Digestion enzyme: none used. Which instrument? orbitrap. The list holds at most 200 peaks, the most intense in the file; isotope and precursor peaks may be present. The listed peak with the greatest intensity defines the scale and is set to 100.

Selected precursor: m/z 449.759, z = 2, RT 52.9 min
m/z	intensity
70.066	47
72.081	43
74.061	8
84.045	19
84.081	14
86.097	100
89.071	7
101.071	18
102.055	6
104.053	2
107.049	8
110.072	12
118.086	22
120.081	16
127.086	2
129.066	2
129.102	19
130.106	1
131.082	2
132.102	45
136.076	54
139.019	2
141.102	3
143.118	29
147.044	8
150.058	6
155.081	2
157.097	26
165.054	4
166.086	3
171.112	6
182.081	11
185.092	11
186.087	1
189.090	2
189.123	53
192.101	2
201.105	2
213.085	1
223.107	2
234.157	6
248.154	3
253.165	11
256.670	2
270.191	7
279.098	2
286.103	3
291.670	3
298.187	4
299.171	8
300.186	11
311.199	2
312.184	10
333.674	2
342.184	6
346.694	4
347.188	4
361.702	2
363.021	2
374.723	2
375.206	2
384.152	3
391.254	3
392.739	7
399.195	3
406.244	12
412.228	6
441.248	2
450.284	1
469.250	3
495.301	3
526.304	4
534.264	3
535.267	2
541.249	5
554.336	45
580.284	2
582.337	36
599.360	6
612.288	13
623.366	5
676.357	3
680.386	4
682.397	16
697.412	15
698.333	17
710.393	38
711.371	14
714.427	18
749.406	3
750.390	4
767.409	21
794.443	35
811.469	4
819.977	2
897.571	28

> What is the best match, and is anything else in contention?
SPARGLQGL
Confidence: high, 99%

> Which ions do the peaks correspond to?
70.066 P immonium | 84.045 Q-NH3 immonium | 86.097 L/I immonium | 101.071 Q immonium | 132.102 y1 | 157.097 a2 | 171.112 y2-H2O | 185.092 b2 | 186.087 internal QG | 189.123 y2 | 291.670 b6++ | 299.171 y3-H2O | 346.694 b7-H2O++ | 347.188 b7-NH3++ | 375.206 b8-H2O++ | 406.244 y8++ | 412.228 b4 | 441.248 prec-NH3++ | 469.250 b5 | 495.301 internal PARGL | 554.336 a6 | 582.337 b6 | 623.366 internal PARGLQ | 682.397 a7 | 697.412 y7-NH3 | 710.393 b7 | 714.427 y7 | 749.406 b8-H2O | 750.390 b8-NH3 | 767.409 b8 | 794.443 y8-NH3 | 811.469 y8

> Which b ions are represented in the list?
b2, b4, b5, b6, b7 and b8.

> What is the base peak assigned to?
The annotation at m/z 86.097 is L/I immonium, which stands for the immonium ion of leucine or isoleucine.

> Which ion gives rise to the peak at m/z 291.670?
At m/z 291.670: b6++, corresponding to the first 6 residues (SPARGL), charge 2+.

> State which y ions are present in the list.
y1, y2, y7 and y8.